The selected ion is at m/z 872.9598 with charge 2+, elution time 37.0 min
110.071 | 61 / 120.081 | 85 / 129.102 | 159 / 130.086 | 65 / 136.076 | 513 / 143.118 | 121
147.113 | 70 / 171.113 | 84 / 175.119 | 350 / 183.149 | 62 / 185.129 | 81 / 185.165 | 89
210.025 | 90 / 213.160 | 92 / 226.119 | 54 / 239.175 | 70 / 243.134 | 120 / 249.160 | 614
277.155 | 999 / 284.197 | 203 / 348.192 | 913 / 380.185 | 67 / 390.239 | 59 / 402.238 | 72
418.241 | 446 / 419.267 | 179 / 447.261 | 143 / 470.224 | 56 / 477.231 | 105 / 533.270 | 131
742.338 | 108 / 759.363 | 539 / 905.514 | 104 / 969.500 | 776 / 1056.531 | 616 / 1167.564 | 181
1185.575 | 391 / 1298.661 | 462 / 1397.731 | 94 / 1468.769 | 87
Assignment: YLAVLESPIPEDKDR [very high]
Modifications: none
Formula: C78H125N19O26
Theoretical neutral mass: 1743.9043 Da
Error: +0.4 ppm
Explained intensity: 88%
Backbone bonds with an ion: 10 of 14
Source protein: EF-hand domain-containing protein 1 (EFHC1, Q5JVL4)
Position in protein: 422-436
Protein's organism: Homo sapiens
Observed mass: 1743.905 Da
Peak annotations: 277.155 is b2 | 348.192 is b3 | 969.500 is y8 | 1056.531 is y9 | 249.160 is a2 | 759.363 is y6 | 136.076 is Y immonium | 1298.661 is y11 | 418.241 is y3 | 1185.575 is y10 | 175.119 is y1 | 284.197 is internal-LAV | 1167.564 is y10-H2O | 419.267 is a4 | 447.261 is b4 | 533.270 is y4 | 143.118 is internal-AV-CO | 243.134 is internal-LE | 742.338 is y6-NH3 | 1397.731 is y12 | 213.160 is internal-VL | 185.165 is internal-VL-CO | 1468.769 is y13 | 171.113 is internal-AV | 185.129 is internal-LA | 470.224 is internal-PEDK

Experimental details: The sample is from Homo sapiens. Experimental condition: material: ejaculated spermatozoa. Proteins were subjected to digestion with trypsin. Fragmentation was done with HCD.